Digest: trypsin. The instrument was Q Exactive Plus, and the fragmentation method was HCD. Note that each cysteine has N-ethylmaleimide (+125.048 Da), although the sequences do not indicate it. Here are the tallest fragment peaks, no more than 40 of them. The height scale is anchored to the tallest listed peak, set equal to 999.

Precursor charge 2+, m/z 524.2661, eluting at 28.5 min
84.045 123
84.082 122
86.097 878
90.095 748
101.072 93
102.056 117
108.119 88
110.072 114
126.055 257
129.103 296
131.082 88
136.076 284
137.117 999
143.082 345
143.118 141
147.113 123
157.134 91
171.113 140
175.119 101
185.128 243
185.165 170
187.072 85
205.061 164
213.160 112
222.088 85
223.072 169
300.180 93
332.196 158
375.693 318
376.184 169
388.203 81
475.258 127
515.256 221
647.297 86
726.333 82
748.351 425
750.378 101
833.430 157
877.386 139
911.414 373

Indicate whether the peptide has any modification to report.
Yes. Modification(s): a heavy SILAC label on K1 and a heavy SILAC label on R8.

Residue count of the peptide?
Residues: 8.

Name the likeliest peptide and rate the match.
K[Label:13C(6)15N(2)]YTADEFR[Label:13C(6)15N(4)] (confidence 99%)

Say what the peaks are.
y1 +R[Label:13C(6)15N(4)] (185.128); y2 +F (332.196); y5 +ADE (647.297); y6 +T (748.351); y7 +Y (911.414); b2 +K[Label:13C(6)15N(2)]Y (300.180); precursor-H2O^2 (515.256); E-H2O immonium (84.045); E immonium (102.056); Y immonium (136.076)

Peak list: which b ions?
b2.

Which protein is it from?
Cysteine--tRNA ligase (CysRS-m, Q7K3P0), residues 329 to 336.

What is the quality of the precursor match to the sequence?
The deviation from the calculated m/z of 524.2649 is +2.4 ppm.